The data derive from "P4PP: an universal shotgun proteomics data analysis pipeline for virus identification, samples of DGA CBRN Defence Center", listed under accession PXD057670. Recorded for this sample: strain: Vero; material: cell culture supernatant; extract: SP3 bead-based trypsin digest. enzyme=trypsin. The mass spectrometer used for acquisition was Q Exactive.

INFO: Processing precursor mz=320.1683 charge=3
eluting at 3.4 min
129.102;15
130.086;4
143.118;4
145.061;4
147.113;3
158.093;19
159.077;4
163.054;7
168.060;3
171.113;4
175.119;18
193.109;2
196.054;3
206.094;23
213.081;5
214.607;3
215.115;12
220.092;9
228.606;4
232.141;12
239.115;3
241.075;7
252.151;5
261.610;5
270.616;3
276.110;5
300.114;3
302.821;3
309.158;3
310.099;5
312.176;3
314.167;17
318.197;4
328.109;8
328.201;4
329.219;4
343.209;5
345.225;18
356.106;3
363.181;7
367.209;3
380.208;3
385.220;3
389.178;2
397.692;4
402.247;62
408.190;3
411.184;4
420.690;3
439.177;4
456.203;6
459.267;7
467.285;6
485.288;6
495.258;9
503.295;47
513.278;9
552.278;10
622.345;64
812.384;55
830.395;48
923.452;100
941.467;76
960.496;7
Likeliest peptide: KSCHTGLGR
P(correct): 0.99
Mods: none
Molecular formula: C38H67N15O12S
Neutral mass: 957.483 Da
Residues the ladder does not order: S2-H4
Annotated peaks:
m/z 175.12: y1
m/z 232.14: y2
m/z 345.23: y3
m/z 402.25: y4
m/z 503.30: y5
m/z 252.15: y5^2+
m/z 830.40: y8
m/z 456.20: b4
m/z 228.61: b4^2+
m/z 158.09: y1-NH3
m/z 215.12: y2-NH3
m/z 328.20: y3-NH3
m/z 385.22: y4-NH3
m/z 485.29: y5-H2O
m/z 622.35: y6-H2O
m/z 363.18: y7-H2O^2+
m/z 812.38: y8-H2O
m/z 439.18: b4-NH3
m/z 220.09: b4-NH3^2+
m/z 270.62: b5-NH3^2+
m/z 314.17: precursor-H2O^3+
m/z 143.12: internal GL-CO
m/z 159.08: internal TG
m/z 171.11: internal GL
m/z 213.08: internal CH-CO
m/z 239.12: internal HT
m/z 241.08: internal CH
m/z 310.10: internal SCH-H2O
m/z 328.11: internal SCH